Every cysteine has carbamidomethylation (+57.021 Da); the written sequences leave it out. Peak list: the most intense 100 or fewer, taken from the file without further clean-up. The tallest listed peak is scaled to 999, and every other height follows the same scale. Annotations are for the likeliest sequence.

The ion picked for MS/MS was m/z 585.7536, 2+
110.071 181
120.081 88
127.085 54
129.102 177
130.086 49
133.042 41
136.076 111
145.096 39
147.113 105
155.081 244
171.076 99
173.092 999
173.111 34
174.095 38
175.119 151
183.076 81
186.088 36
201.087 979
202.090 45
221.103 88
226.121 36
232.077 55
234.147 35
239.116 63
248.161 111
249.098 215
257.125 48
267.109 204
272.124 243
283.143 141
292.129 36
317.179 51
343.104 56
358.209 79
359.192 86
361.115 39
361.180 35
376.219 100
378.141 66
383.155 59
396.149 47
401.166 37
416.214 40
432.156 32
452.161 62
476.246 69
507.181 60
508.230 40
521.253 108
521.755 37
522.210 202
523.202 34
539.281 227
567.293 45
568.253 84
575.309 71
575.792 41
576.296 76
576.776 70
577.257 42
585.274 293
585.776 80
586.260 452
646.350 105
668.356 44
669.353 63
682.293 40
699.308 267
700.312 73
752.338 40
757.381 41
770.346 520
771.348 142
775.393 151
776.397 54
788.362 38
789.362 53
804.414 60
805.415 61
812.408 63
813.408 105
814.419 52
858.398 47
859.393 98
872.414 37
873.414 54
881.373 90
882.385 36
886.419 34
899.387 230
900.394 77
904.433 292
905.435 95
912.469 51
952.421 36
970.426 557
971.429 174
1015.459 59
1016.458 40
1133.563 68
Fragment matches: 147.113 = y1 +K, 248.161 = y2 +T, 376.219 = y3 +Q, 539.281 = y4 +Y, 699.308 = y5 +C, 770.346 = y6 +A, 899.387 = y7 +E, 970.426 = y8 +A, 201.087 = b2 +AE, 272.124 = b3 +A, 401.166 = b4 +E, 129.102 = y1-18, 130.086 = y1-17, 358.209 = y3-18, 359.192 = y3-17, 682.293 = y5-17, 752.338 = y6-18, 881.373 = y7-18, 952.421 = y8-18, 183.076 = b2-18, 383.155 = b4-18, 173.092 = a2, 292.129 = internal YQ, 343.104 = internal EAC-18, 361.115 = internal EAC, 432.156 = internal AEAC, 452.161 = internal CYQ, 133.042 = Imm-C(cam), 136.076 = Imm-Y, 174.095 = a2 13C, 202.090 = b2 13C, 700.312 = y5 13C, 771.348 = y6 13C, 900.394 = y7 13C, 971.429 = y8 13C
Ranking:
  AEAEACYQTK 90%
Molecular formula: C48H75N13O19S | Error: -8.2 ppm | Matched intensity: 52% | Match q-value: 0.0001 | Protein match: Keratin, type II cytoskeletal 7 (KRT7, Q29S21) | Protein's organism: Bos taurus | Neutral mass: 1169.493 Da

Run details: The sample was taken from Bos taurus. Digestion protease: trypsin. Spectra were recorded on Q Exactive HF using HCD fragmentation.